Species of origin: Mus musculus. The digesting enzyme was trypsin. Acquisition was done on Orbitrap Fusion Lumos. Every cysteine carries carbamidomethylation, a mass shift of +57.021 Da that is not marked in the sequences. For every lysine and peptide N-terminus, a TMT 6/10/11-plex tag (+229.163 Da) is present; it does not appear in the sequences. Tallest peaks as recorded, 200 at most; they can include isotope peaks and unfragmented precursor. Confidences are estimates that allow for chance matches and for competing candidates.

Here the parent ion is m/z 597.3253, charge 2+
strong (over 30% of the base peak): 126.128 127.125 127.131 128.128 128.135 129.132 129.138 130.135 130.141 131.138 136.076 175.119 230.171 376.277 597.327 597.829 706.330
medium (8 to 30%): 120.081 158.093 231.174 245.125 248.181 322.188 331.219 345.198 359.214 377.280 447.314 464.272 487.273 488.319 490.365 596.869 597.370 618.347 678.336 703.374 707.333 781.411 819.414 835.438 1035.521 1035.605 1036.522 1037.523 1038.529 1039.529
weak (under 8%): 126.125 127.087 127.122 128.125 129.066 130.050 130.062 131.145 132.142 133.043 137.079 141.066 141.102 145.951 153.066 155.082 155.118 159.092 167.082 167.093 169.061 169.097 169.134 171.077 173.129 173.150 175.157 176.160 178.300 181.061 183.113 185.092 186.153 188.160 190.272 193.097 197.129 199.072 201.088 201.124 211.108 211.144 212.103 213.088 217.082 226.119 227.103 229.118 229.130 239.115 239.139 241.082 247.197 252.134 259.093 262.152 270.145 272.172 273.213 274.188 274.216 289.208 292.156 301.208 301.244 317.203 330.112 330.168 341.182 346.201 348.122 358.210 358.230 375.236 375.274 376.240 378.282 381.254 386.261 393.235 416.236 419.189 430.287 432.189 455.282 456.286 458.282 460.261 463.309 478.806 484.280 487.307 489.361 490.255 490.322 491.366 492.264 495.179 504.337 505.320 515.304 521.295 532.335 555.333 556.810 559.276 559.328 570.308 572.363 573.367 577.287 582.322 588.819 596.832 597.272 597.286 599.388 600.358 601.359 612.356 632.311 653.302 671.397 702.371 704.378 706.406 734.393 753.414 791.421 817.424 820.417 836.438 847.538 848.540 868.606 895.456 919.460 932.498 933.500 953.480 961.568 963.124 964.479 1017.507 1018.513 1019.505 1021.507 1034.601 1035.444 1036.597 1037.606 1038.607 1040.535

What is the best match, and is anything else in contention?
1. EMSEILSR: 99%

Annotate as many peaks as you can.
175.119 y1+, 262.152 y2+, 375.236 y3+, 488.319 y4+, 835.438 y7+, 359.214 b1+, 490.255 b2+, 577.287 b3+, 706.330 b4+, 819.414 b5+, 932.498 b6+, 158.093 y1-NH3+, 245.125 y2-NH3+, 358.210 y3-NH3+, 817.424 y7-H2O+, 559.276 b3-H2O+, 331.219 a1+, 678.336 a4+, 791.421 a5+, 597.327 p++, 330.112 int MSE-H2O, 330.168 int SEI, 348.122 int MSE, 230.171 cleaved tag, 126.125 reporter, 126.128 reporter, 127.122 reporter, 127.125 reporter, 127.131 reporter, 128.125 reporter, 128.128 reporter, 128.135 reporter, 129.132 reporter, 129.138 reporter, 130.135 reporter, 130.141 reporter, 131.138 reporter, 131.145 reporter, 132.142 reporter 13C, 231.174 cleaved tag 13C, 597.829 p++ 13C, 707.333 b4+ 13C, 820.417 b5+ 13C, 836.438 y7+ 13C, 933.500 b6+ 13C

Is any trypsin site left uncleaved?
Count: 0.

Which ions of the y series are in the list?
y1, y2, y3, y4 and y7.

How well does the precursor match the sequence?
Taking 597.3235 as the calculated m/z, the error equals +3.0 ppm.

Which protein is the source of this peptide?
Unconventional myosin-VI (Myo6, V9GX76), residues 1061 to 1068.